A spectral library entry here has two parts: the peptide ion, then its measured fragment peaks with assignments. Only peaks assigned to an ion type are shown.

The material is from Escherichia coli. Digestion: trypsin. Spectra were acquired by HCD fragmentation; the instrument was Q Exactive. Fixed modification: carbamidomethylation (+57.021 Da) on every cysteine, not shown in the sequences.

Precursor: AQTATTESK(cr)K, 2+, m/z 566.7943
101.071 12 Q immonium
102.055 10 E immonium
129.102 63 y1-18
130.086 17 y1-17
145.097 9 internal TA-28
147.113 29 y1
155.082 11 internal TA-18
172.108 10 a2
173.093 15 internal TA
183.077 73 b2-17
200.103 100 b2
212.103 7 internal QT-18
230.114 7 internal QT
283.140 25 b3-18
284.126 11 b3-17
301.150 23 b3
343.234 34 y2
430.267 49 y3
458.242 14 y8-18^2
522.275 10 y9-18^2
541.300 8 y4-18
559.310 21 y4
660.358 41 y5
743.400 7 y6-18
761.404 66 y6
832.441 48 y7
915.479 15 y8-18
933.489 100 y8
1044.521 7 y9-17
Match probability: 0.99

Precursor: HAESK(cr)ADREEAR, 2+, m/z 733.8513
110.071 51 H immonium
112.087 3 R-17 immonium
158.093 2 y1-17
175.119 36 y1
181.108 13 a2
209.103 44 b2
246.156 100 y2
320.136 11 b3-18
338.146 10 b3
375.199 12 y3
486.233 3 y4-18
504.241 10 y4
565.285 32 y9^2
611.281 3 b10^2
621.299 4 b5
629.804 5 y10^2
643.314 9 y5-17
660.344 28 y5
665.325 8 y11^2
724.847 43 precursor-18^2
725.343 79 precursor-17^2
807.364 24 b7
1092.509 5 b9
1193.556 10 a10
1221.550 42 b10
1241.570 9 y10-17
1292.577 12 b11
1312.603 9 y11-17
Match probability: 0.99

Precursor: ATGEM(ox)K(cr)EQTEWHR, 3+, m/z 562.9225
101.072 25 Q immonium
102.055 36 E immonium
104.053 16 M immonium
110.071 34 H immonium
145.097 92 a2
155.081 19 b2-18
158.092 24 y1-17
159.091 13 W immonium
173.092 56 b2
175.119 100 y1
212.103 24 b3-18
312.179 58 y2
420.193 8 y6-17^2
498.257 77 y3
591.289 8 y8^2
627.300 39 y4
632.808 9 y9-64^2
664.809 27 y9^2
725.838 16 y11-64^2
726.340 16 y11-64^2 isotope
728.350 65 y5
757.839 20 y11^2
838.393 15 y6-18
839.377 22 y6-17
856.405 49 y6
985.442 43 y7
1181.562 17 y8
Match probability: 0.99

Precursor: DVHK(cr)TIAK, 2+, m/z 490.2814
110.072 58 H immonium
129.102 59 y1-18
130.087 46 y1-17
147.113 59 y1
187.108 57 a2
200.139 4 y2-18
201.124 5 y2-17
215.102 4 b2
218.149 22 y2
334.153 6 b3-18
334.187 18 internal HK(cr)
352.161 21 b3
383.234 100 y6^2
417.222 5 internal HK(cr)T-18
432.281 14 y4
432.769 14 y7^2
435.235 5 internal HK(cr)T
481.765 4 precursor-17^2
548.287 17 b4
628.402 31 y5
631.324 20 b5-18
649.333 23 b5
744.400 12 b6-18
765.461 21 y6
Match probability: 0.99

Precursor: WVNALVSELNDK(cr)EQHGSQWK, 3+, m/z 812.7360
101.071 17 Q immonium
110.072 27 H immonium
129.102 22 y1-18
130.086 11 y1-17
147.113 16 y1
157.134 9 internal AL-28
158.093 10 internal NA-28
159.092 82 W immonium
185.129 13 internal AL
186.088 23 internal NA
217.082 15 internal SE
228.135 16 internal LN
230.078 11 internal ND
258.160 100 a2
286.155 33 b2
299.172 47 internal NAL
333.192 20 y2
398.242 14 internal VNAL
400.198 19 b3
471.237 11 b4
605.305 22 y5
712.830 10 y11^2
742.364 18 y6
769.375 14 y12^2
877.412 22 y14^2
926.947 16 y15^2
983.489 10 y16^2
999.462 9 y8
1076.033 9 y18^2
1195.586 8 y9
1310.606 10 y10
1424.657 14 y11
1753.815 10 y14
Match probability: 0.99

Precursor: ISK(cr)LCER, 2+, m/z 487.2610
102.055 3 E immonium
112.087 1 R-17 immonium
158.092 2 y1-17
173.129 20 a2
175.119 25 y1
201.123 10 b2
266.149 5 internal SK(cr)-18
282.218 8 internal K(cr)L-28
284.161 14 internal SK(cr)
287.135 2 y2-17
290.079 2 internal CE
304.162 6 y2
310.212 2 internal K(cr)L
379.234 18 b3-18
387.203 10 y5^2
397.247 9 b3
430.719 2 y6^2
447.165 7 y3-17
464.192 41 y3
560.247 3 y4-17
577.277 79 y4
773.397 44 y5
842.416 6 y6-18
843.407 3 y6-17
860.430 100 y6
Match probability: 0.99